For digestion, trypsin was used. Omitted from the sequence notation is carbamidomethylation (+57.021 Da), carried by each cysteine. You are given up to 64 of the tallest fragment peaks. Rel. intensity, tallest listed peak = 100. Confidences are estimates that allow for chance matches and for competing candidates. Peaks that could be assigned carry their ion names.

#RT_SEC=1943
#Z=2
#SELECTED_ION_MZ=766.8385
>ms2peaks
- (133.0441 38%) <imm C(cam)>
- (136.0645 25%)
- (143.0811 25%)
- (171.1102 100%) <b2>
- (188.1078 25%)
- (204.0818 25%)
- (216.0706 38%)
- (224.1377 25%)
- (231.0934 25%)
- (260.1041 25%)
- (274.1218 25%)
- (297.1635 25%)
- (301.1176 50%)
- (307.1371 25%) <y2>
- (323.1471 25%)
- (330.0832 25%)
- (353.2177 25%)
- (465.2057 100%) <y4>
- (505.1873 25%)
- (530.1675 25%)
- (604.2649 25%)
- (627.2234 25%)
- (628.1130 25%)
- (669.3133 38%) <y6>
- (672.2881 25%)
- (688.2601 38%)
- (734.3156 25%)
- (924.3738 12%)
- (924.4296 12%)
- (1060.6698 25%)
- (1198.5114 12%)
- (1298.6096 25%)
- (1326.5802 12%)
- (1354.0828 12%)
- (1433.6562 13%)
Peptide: VALCTGDM[Oxidation]GFSACK
Estimated probability: 0.90
Not ruled out: none found
Modified residues: oxidation on M8 | Molecular formula: C62H101N17O22S3 | Precursor mass error: +10.1 ppm | Intensity explained: 29% | Bonds covered: 4 of 13 | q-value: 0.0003 | Observed mass: 1531.662 Da | Order taken from the database: V1-A2, L3-M8, G9-F10, S11-A12, C13-K14